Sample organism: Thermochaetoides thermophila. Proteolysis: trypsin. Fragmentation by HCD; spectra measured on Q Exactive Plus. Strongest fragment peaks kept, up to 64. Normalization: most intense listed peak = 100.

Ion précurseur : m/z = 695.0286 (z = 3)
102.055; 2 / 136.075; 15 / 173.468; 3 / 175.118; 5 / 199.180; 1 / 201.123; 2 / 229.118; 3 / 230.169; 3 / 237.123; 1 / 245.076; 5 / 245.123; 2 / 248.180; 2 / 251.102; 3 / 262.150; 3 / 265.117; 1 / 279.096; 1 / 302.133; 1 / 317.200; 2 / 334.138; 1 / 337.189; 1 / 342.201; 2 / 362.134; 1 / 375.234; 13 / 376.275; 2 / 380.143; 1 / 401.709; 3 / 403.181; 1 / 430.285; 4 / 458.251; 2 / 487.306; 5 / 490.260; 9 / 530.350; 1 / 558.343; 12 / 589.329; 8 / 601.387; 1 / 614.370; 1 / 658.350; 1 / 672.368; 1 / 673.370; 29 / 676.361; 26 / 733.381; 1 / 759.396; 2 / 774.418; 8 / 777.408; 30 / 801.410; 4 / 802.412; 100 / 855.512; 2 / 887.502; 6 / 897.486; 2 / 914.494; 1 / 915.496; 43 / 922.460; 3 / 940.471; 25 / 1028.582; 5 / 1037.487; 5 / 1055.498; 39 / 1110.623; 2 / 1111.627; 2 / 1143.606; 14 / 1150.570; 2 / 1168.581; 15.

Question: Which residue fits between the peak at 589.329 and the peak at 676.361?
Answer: Between the peaks lies a gap of 87.032, matching serine (S), for which the residue mass is 87.032.

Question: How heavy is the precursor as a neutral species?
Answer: First m/z − 1.00728, then × 3: 2082.064 Da.

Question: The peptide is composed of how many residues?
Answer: Residue count: 17.

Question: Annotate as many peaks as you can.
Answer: 175.12: y1, 262.15: y2, 375.23: y3, 490.26: y4, 589.33: y5, 676.36: y6, 777.41: y7, 940.47: y8, 1055.50: y9, 1168.58: y10, 317.20: b1, 430.29: b2, 487.31: b3, 558.34: b4, 673.37: b5, 802.41: b6, 915.50: b7, 1028.58: b8, 1143.61: b9, 245.12: y2-NH3, 237.12: y4-NH3++, 658.35: y6-H2O, 759.40: y7-H2O, 922.46: y8-H2O, 1037.49: y9-H2O, 1150.57: y10-H2O, 897.49: b7-H2O, 530.35: a4, 774.42: a6, 887.50: a7, 201.12: internal LS, 229.12: internal ID, 245.08: internal DE, 251.10: internal DY-CO, 265.12: internal YT, 279.10: internal DY, 302.13: internal SVD, 342.20: internal IID, 362.13: internal DYT-H2O, 380.14: internal DYT, 403.18: internal TSVD, 102.06: E immonium, 136.08: Y immonium, 230.17: intact tag

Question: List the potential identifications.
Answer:
- [+229.1629]-SLGADEIIDYTSVDLSR - secure, 99%